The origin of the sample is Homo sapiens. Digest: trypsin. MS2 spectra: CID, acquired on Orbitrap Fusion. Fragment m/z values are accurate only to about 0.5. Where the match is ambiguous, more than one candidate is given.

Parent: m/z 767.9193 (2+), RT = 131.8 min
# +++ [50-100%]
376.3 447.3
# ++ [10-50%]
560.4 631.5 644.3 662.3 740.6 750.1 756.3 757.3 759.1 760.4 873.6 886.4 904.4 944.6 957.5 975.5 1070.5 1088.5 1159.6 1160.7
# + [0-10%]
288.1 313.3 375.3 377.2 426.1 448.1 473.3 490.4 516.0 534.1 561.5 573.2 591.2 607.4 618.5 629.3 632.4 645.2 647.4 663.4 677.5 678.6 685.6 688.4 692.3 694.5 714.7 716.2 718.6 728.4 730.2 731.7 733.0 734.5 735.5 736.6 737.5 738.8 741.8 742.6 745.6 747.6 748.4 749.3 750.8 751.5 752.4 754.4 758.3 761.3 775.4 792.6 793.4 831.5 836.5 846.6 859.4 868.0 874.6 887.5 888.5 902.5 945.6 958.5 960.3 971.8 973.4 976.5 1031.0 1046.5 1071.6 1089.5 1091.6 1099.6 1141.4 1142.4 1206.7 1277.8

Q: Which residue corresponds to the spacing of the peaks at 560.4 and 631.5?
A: The two peaks differ by 71.1; this matches alanine (A), residue mass 71.0.

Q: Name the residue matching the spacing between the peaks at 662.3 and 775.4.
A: The separation is 113.1, consistent with leucine or isoleucine (L/I) at residue mass 113.1.

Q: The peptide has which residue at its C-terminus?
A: Lysine, symbol K.

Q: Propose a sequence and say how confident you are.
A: EQADFAIEALAK[TMT6plex]
Est. probability: 90%
Alternatives: EQADFALEALAK[TMT6plex], 10%
Leucine and isoleucine cannot be told apart here.

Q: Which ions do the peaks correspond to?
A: 376.3: y1+, 447.3: y2+, 560.4: y3+, 631.5: y4+, 760.4: y5+, 873.6: y6+, 944.6: y7+, 1091.6: y8+, 1206.7: y9+, 1277.8: y10+, 591.2: b5+, 662.3: b6+, 775.4: b7+, 904.4: b8+, 975.5: b9+, 1088.5: b10+, 1159.6: b11+, 742.6: y5-H2O+, 573.2: b5-H2O+, 644.3: b6-H2O+, 757.3: b7-H2O+, 886.4: b8-H2O+, 957.5: b9-H2O+, 1070.5: b10-H2O+, 759.1: precursor-H2O++, 377.2: y1+ iso1, 561.5: y3+ iso1, 632.4: y4+ iso1, 645.2: b6-H2O+ iso1, 663.4: b6+ iso1, 761.3: y5+ iso1, 874.6: y6+ iso1, 887.5: b8-H2O+ iso1, 945.6: y7+ iso1, 976.5: b9+ iso1, 1089.5: b10+ iso1, 1160.7: b11+ iso1

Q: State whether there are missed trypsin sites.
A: It has none.